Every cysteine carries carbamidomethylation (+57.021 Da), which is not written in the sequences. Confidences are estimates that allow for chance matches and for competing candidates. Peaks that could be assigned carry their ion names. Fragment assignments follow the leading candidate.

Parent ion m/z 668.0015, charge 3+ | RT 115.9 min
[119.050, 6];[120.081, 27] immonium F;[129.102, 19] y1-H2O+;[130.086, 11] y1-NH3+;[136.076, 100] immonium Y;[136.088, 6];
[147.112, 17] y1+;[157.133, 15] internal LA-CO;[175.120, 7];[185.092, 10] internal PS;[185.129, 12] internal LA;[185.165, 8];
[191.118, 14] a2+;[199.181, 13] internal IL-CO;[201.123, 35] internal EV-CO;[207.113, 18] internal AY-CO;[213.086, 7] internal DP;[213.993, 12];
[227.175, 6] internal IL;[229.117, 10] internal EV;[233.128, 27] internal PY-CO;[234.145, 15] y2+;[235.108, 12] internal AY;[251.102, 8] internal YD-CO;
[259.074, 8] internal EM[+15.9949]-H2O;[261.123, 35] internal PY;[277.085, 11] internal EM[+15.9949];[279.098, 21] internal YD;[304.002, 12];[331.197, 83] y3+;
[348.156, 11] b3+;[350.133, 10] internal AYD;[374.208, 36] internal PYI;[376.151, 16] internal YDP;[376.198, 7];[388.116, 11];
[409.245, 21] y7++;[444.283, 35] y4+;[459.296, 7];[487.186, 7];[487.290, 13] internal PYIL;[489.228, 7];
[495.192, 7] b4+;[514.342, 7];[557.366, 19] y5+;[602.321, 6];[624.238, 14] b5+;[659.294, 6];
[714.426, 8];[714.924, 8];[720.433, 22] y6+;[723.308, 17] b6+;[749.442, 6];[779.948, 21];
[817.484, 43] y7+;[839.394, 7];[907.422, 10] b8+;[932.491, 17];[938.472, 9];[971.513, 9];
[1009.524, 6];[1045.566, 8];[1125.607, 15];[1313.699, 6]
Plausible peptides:
1. AFEM[+15.9949]EVLAYDPYILPSK (confidence 0.99)
Theoretical neutral mass: 2000.9805 Da
Precursor error: +1.1 ppm
Explained intensity: 78%
Bond coverage: 12 of 16
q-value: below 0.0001
Taxon: Helicobacter cinaedi
Measured neutral mass: 2000.983 Da

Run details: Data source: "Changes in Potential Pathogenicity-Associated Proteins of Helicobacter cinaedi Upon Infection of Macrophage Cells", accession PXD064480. Source organism: Helicobacter cinaedi CCUG 18818 = ATCC BAA-847. Sample details: strain: ATCC BAA-847. Digestion enzyme: trypsin. The measurements were made on Q Exactive HF.